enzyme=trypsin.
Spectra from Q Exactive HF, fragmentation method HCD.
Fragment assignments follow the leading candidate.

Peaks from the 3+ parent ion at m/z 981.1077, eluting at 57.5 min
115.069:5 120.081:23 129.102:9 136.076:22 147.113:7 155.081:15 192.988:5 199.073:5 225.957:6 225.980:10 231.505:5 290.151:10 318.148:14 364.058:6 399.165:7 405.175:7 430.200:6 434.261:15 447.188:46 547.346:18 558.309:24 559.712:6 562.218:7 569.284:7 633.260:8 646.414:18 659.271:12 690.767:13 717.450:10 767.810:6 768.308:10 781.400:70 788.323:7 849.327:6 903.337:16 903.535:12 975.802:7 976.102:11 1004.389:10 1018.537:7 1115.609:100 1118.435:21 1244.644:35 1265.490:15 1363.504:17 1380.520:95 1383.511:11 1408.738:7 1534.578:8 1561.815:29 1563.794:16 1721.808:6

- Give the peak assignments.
  147.11 is y1+ +K | 434.26 is y4+ +STV | 547.35 is y5+ +I | 646.41 is y6+ +V | 717.45 is y7+ +A | 903.54 is y8+ +W | 1018.54 is y9+ +D | 1115.61 is y10+ +P | 558.31 is y10++ | 1244.64 is y11+ +E | 1561.82 is y14+ +PGY | 781.40 is y14++ | 430.20 is b4+ | 659.27 is b7+ +GGD | 903.34 is b9+ +ED | 1004.39 is b10+ +T | 1118.44 is b11+ +N | 559.71 is b11++ | 1265.49 is b12+ +F | 633.26 is b12++ | 1380.52 is b13+ +D | 690.77 is b13++ | 1534.58 is b15+ +PG | 767.81 is b15++ | 849.33 is b16++ +Y | 129.10 is y1-H2O+ | 1363.50 is b13-NH3+ | 155.08 is int(PG) | 318.15 is int(PGY) | 399.17 is int(PDW) | 447.19 is int(PGYE) | 120.08 is imm F | 136.08 is imm Y | 768.31 is b15++ isotope

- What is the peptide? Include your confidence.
  KDGEGGDEDTNFDPGYEPDWAVISTVK 0.99

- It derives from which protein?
  Nucleobindin-1 (F2P81_015272, A0A6A4SRU8), residues 124 to 150; it is shared, with other genes numbering 2.

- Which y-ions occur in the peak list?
  y1, y4, y5, y6, y7, y8, y9, y10, y11 and y14.